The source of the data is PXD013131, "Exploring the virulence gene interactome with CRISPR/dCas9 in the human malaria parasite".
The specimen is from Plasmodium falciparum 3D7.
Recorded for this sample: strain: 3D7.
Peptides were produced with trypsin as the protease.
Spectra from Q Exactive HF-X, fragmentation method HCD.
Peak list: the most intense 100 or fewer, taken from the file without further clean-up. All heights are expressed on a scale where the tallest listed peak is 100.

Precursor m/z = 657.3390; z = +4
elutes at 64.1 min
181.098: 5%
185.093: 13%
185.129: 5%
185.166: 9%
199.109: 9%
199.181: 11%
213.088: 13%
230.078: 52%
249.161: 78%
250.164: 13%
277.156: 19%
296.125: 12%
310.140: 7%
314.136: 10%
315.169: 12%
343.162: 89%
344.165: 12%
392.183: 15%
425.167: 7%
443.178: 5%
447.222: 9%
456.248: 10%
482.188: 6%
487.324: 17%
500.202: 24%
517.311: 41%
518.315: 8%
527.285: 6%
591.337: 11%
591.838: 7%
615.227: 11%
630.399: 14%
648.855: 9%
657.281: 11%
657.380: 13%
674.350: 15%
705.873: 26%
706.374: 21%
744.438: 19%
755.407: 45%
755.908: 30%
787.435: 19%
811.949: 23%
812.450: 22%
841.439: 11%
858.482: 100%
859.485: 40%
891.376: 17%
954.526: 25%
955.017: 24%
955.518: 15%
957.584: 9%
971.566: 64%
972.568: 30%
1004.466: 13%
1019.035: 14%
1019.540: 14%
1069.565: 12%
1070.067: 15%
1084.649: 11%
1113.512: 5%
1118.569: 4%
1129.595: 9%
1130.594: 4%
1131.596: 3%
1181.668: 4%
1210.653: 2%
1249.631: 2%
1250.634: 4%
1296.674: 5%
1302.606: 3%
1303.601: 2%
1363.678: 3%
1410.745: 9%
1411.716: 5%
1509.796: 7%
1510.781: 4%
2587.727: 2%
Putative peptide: LYDPTEGDIIVNDSHNLKDINLK (prob. 99%)
Precursor mass error: -0.7 ppm; Protein: Multidrug resistance protein 1 (PF3D7_0523000, Q7K6A5); Organism: Plasmodium falciparum; Order taken from the database: L1-Y2, G7-D8, S14-H15, N16-D19, I20-K23
Annotated peaks:
internal DIN: 343.162
a2: 249.161
y13^2+: 755.407
y13^2+ iso1: 755.908
y12^2+: 705.873
y17^2+: 954.526
internal PTEGD: 500.202
y14^2+: 811.949
y14^2+ iso1: 812.450
y12^2+ iso1: 706.374
b2: 277.156
y4: 487.324
b8: 891.376
y19^2+ iso1: 1070.067
b3: 392.183
y18^2+: 1019.035
y18^2+ iso1: 1019.540
b9: 1004.466
a2 iso1: 250.164
internal DPT-18: 296.125
y19^2+: 1069.565
internal DIN iso1: 344.165
y10^2+: 591.337
internal DINL: 456.248
internal DPT: 314.136
y11^2+: 648.855
y8: 957.584
y12: 1410.745
y13: 1509.796
y10^2+ iso1: 591.838
internal DPTE: 443.178
y11: 1296.674
y10: 1181.668